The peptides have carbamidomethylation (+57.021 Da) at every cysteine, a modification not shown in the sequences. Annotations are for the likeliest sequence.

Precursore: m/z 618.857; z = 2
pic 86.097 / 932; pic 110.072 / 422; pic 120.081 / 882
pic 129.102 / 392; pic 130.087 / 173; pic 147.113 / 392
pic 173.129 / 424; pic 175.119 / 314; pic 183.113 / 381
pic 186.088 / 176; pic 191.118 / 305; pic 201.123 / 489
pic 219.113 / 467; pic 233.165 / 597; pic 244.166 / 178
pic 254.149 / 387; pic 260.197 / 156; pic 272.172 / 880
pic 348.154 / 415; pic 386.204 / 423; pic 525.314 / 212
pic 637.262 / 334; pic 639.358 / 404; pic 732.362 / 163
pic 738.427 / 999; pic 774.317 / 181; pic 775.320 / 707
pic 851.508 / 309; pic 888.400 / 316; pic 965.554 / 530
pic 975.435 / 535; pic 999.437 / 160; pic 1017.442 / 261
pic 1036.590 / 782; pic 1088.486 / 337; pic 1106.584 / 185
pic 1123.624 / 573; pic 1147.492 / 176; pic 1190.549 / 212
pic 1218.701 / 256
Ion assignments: y1 +K (147.113), y2 +L (260.197), y4 +HQ (525.314), y5 +N (639.358), y6 +V (738.427), y7 +I (851.508), y8 +N (965.554), y9 +A (1036.590), y10 +S (1123.624), b2 +LS (201.123), b4 +AN (386.204), y1-18 (129.102), y1-17 (130.087), b2-18 (183.113), b3-18 (254.149), a2 (173.129), a3 (244.166), internal AN (186.088), imm. L/I (86.097), imm. H (110.072)
Candidates, best first:
- LSANIVNHQLK: secure, 99%
Mods: none
Elemental formula: C54H93N17O16
Calculated mass: 1235.6986 Da
Matched intensity: 53%
Precursor neutral mass: 1235.699 Da

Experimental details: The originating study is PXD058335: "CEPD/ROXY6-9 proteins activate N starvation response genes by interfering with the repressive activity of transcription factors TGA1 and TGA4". Sample from Arabidopsis thaliana. The digestion used trypsin. The data come from Q Exactive HF. Note that fragments of known charge are reported as if singly charged.